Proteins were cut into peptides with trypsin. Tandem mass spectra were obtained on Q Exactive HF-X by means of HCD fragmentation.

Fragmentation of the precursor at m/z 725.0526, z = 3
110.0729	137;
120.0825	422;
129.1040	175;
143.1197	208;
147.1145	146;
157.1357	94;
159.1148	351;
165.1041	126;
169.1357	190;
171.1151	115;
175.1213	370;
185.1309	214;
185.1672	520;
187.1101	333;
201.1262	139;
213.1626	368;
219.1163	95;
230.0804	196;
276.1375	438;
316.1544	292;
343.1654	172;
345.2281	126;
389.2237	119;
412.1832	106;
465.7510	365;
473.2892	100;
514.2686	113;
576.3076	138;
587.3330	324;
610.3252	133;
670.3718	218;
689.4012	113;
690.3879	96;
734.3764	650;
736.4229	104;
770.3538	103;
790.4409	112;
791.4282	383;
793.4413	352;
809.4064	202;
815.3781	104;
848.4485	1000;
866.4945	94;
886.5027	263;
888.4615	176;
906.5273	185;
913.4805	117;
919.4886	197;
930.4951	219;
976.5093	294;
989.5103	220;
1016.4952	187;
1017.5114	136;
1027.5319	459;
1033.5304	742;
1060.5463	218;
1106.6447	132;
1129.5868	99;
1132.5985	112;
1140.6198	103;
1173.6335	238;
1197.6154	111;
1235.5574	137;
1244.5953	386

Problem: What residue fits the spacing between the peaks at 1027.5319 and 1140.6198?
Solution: The observed gap, 113.0879, agrees with the residue mass of leucine or isoleucine (L/I), 113.0841.

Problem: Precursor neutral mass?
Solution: 2172.136 Da; that is (m/z − 1.00728) times 3.

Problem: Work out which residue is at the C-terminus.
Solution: Arginine, i.e. R.

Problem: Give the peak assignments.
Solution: 175.1213 = y1 +R | 345.2281 = y3 +AV | 473.2892 = y4 +Q | 587.3330 = y5 +N | 791.4282 = y7 +GF | 848.4485 = y8 +G | 919.4886 = y9 +A | 976.5093 = y10 +G | 1033.5304 = y11 +G | 213.1626 = b2 +IV | 1027.5319 = b9 | 514.2686 = b9^2+ | 1140.6198 = b10 +L | 1016.4952 = y11-NH3 | 1129.5868 = y12-NH3 | 185.1672 = a2 | 143.1197 = LG-CO internal | 171.1151 = LG internal | 110.0729 = imm. H | 120.0825 = imm. F

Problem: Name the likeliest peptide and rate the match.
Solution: IVVYHATENLGGAGGFNQAVR [0.99]
Likely co-fragmented peptide: NDISLLGPNLHGAK, charge 2, m/z 724.91; its peaks: 147.1145 = y1 | 230.0804 = b2 | 343.1654 = b3 | 736.4229 = y7 | 793.4413 = y8 | 906.5273 = y9 | 1106.6447 = y11